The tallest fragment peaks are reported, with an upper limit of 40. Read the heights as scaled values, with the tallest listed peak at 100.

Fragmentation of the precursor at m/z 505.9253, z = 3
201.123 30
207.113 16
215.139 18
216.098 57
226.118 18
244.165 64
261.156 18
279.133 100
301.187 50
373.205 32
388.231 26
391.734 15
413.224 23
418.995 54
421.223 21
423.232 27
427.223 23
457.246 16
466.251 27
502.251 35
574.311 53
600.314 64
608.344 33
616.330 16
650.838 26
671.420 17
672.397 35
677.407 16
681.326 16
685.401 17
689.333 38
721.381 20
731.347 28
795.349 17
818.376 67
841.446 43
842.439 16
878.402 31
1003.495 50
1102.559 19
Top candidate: TNTPVK[Carbamidomethyl]EDWNVR (90%)
Chemical formula: C65H102N20O22
Monoisotopic mass: 1514.7478 Da
Mass error: +4.2 ppm
Explained intensity: 34%
Cleavages seen: 8 of 11
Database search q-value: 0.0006
From protein: General transcription factor II-I (GTF2I, P78347)
Protein positions: 556-567
Protein's organism: Homo sapiens
Order not fixed by the main ion series: T1-N2, N10-R12
Fragment matches: {"b2": 216.10, "y3": 388.23, "y7²⁺": 502.25, "y4": 574.31, "y9²⁺": 600.31, "y10²⁺": 650.84, "y5": 689.33, "y6": 818.38, "y7": 1003.50, "y8": 1102.56}

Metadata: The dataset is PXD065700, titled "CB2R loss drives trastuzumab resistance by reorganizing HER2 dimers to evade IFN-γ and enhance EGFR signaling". Source organism: Homo sapiens. Conditions of this sample: strain: HEK293T; material: cells; genotype: wild type. Digest: trypsin. Instrument: Q Exactive (fragmentation by HCD).